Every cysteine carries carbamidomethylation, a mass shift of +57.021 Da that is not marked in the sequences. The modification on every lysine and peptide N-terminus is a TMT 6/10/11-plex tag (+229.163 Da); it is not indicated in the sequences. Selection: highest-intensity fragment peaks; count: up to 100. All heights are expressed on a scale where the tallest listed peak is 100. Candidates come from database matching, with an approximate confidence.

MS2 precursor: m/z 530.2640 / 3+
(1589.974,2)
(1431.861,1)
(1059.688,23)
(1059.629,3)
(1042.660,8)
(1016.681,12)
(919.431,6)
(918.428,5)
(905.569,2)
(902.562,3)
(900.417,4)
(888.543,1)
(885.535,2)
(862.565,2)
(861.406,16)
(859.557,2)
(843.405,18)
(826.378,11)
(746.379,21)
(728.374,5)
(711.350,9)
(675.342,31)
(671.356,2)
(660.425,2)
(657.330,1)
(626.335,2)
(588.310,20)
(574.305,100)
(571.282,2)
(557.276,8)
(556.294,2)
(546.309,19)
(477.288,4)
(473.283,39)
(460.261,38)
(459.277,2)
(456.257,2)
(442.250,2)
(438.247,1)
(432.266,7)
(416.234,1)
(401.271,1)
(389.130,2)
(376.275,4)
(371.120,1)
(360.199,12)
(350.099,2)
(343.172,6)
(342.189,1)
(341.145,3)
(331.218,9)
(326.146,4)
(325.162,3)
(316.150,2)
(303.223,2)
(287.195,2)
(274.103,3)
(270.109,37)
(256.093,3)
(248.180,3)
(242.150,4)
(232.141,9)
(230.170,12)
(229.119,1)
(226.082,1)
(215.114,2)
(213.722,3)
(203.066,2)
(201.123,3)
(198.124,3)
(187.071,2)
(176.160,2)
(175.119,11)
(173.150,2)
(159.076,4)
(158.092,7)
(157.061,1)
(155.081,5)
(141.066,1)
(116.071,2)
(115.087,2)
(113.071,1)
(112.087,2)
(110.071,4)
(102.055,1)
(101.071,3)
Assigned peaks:
- b3, 574.305
- y4, 473.283
- b2, 460.261
- PGD internal, 270.109
- y6, 675.342
- y7, 746.379
- y5, 588.310
- a3, 546.309
- b6, 843.405
- y8, 861.406
- y3, 360.199
- cleaved tag, 230.170
- b6-NH3, 826.378
- y1, 175.119
- b1, 331.218
- b5-NH3, 711.350
- y2, 232.141
- b3-NH3, 557.276
- a2, 432.266
- y1-NH3, 158.092
- y3-NH3, 343.172
- b5, 728.374
- PG internal, 155.081
- y9, 918.428
- LQ internal, 242.150
- AS internal, 159.076
- y9-H2O, 900.417
- DAS internal, 274.103
- DL-CO internal, 201.123
- DAS-H2O internal, 256.093
- ENP internal, 341.145
- immonium Q, 101.071
- DA internal, 187.071
- immonium R-NH3, 112.087
- a1, 303.223
- b4, 671.356
- y4-NH3, 456.257
- b3-H2O, 556.294
- SDL internal, 316.150
- y2-NH3, 215.114
- DASD internal, 389.130
- b2-H2O, 442.250
- SD internal, 203.066
- y5-NH3, 571.282
- AS-H2O internal, 141.066
- y3-H2O, 342.189
- DL internal, 229.119
- y6-H2O, 657.330
- immonium E, 102.055
First choice: TENPGDASDLQGR
Estimated confidence: near certain, 99%
Modifications: only the fixed ones
Molecular formula: C61[13C]4H106N19[15N]O26
Monoisotopic mass: 1587.7692 Da
Error: +0.6 ppm
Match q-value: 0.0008

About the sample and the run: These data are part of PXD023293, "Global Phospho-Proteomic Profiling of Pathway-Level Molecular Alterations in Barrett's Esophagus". The sample was prepared from Homo sapiens. Experimental condition: material: esophageal biopsy; multiplexed: Barrett's esophagus, paired adjacent normal and non-Barrett's control biopsies. The digest was prepared with trypsin. Instrument | Q Exactive HF-X. These are deconvoluted peaks, so an ion of higher charge, the precursor included, can appear at its 1+ m/z.